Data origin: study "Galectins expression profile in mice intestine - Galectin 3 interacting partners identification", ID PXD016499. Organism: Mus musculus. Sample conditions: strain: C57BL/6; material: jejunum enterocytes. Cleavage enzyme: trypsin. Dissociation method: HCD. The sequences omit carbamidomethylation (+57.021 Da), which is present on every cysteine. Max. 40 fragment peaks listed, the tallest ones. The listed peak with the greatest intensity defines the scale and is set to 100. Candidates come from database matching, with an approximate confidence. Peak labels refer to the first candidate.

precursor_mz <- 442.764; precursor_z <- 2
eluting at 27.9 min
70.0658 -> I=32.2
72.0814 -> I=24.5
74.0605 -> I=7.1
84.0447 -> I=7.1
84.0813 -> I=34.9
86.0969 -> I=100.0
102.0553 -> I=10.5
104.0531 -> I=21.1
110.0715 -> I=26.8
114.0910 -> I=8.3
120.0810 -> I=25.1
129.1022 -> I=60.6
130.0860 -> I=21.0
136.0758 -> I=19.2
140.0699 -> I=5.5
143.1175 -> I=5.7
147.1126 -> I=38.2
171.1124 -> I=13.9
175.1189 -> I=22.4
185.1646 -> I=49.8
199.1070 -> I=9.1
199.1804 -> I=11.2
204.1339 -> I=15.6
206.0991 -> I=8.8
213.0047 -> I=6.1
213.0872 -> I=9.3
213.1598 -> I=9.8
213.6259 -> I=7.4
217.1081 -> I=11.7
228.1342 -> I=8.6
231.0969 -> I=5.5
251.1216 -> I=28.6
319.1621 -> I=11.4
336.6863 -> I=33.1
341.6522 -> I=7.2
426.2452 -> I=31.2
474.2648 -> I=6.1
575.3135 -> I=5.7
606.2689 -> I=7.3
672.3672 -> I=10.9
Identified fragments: imm. P (70.0658), imm. V (72.0814), imm. T (74.0605), imm. K-NH3 (84.0813), imm. L/I (86.0969), y1-H2O (129.1022), y1-NH3 (130.0860), y1 (147.1126), int. PT-CO (171.1124), a2 (185.1646), int. PT (199.1070), b2 (213.1598), y6++ (336.6863), y4 (474.2648), y5 (575.3135), y6 (672.3672)
Candidate peptides:
  VIPTVNNK 98%
Mods: none
Molecular formula: C39H69N11O12
Intensity explained: 59%
Protein's organism: Mus musculus
Precursor neutral mass: 883.513 Da
Stretches of unproven order: V1-I2, V5-N7